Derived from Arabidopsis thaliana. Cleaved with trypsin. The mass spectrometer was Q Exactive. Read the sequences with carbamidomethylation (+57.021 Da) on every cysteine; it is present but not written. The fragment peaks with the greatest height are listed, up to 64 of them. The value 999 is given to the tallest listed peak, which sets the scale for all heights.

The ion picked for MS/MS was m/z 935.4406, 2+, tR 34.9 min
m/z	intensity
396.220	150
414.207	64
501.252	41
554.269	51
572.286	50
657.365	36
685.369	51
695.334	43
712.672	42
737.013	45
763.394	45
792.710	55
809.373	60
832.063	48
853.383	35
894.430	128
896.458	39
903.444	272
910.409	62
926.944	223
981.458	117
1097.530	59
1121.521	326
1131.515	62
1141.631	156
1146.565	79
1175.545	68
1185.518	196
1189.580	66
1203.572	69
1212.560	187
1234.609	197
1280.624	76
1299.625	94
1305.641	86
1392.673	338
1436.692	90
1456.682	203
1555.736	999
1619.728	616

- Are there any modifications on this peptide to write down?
  Yes. Modification entry: oxidation on M8.

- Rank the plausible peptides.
  HLYSAIGM(ox)ATNGWYNR - 0.99

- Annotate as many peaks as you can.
  y5 at 695.334; y6 at 809.373; y7 at 910.409; y8 at 981.458; y10 at 1185.518; y13 at 1456.682; y14 at 1619.728; b3 at 414.207; b4 at 501.252; b5 at 572.286; b6 at 685.369; b11 at 1175.545; y10-CH4SO at 1121.521; y11-CH4SO at 1234.609; y12-CH4SO at 1305.641; y13-CH4SO at 1392.673; y14-CH4SO at 1555.736; b5-H2O at 554.269; precursor-CH4SO^2 at 903.444

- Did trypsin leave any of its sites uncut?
  No site was missed.

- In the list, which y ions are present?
  y5, y6, y7, y8, y10, y13 and y14.